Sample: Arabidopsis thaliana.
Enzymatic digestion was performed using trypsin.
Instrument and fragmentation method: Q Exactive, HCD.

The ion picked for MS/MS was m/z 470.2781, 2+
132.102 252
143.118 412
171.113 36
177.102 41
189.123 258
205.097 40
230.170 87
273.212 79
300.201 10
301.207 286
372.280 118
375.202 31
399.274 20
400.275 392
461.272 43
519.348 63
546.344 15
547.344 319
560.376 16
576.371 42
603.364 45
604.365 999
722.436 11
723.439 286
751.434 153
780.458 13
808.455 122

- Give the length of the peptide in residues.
  It contains 7 residues.

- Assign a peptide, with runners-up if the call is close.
  [TMT6plex]-AVFGFGI
How sure: 99%
Alternatives: none

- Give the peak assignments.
  y1+ (132.10), y2-H2O+ (171.11), int. FG-CO (177.10), y2+ (189.12), int. FG (205.10), cleaved tag (230.17), a1+ (273.21), b1+ (301.21), a2+ (372.28), y4-H2O+ (375.20), b2+ (400.28), prec-H2O++ (461.27), a3+ (519.35), b3+ (547.34), a4+ (576.37), b4+ (604.37), a5+ (723.44), b5+ (751.43), a6+ (780.46), b6+ (808.46)